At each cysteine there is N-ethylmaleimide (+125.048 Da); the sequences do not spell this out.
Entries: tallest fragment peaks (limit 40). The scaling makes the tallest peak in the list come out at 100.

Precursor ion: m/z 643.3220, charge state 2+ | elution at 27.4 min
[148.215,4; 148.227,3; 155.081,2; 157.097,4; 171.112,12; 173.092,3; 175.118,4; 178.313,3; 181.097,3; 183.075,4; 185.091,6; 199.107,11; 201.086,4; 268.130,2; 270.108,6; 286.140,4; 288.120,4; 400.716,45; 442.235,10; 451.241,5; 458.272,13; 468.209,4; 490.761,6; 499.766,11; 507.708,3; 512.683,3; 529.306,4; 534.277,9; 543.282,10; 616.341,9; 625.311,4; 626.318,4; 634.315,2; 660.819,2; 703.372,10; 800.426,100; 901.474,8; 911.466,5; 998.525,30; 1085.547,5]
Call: EASPTPSSAPSVR
Confidence: secure, 99%
PTMs: none | Formula: C53H88N16O21 | Calculated monoisotopic mass: 1284.6310 Da | Bond coverage: 9 of 12 | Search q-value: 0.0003 | Protein match: Uncharacterized protein (FGENESH: predicted gene_5.404, A0A0K3CDK7) | Organism: Rhodotorula toruloides | Order not shown by the fragments: E1-A2, P10-V12
Peak labels:
m/z 157.097: internal SP-CO
m/z 171.112: internal PT-CO
m/z 173.092: a2
m/z 175.118: y1
m/z 181.097: internal PT-H2O
m/z 183.075: b2-H2O
m/z 185.091: internal SP
m/z 199.107: internal PT
m/z 201.086: b2
m/z 268.130: internal SPT-H2O
m/z 270.108: b3-H2O
m/z 286.140: internal SPT
m/z 288.120: b3
m/z 400.716: y8 2+
m/z 442.235: y9-H2O 2+
m/z 451.241: y9 2+
m/z 458.272: y4
m/z 468.209: b5-H2O
m/z 490.761: y10-H2O 2+
m/z 499.766: y10 2+
m/z 529.306: y5
m/z 534.277: y11-H2O 2+
m/z 543.282: y11 2+
m/z 616.341: y6
m/z 634.315: precursor-H2O 2+
m/z 703.372: y7
m/z 800.426: y8
m/z 901.474: y9
m/z 998.525: y10
m/z 1085.547: y11

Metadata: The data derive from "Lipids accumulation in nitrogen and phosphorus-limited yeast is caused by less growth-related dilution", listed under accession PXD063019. The study's record names Yarrowia lipolytica and Rhodotorula toruloides. The protease here was trypsin. Ion dissociation was performed by HCD.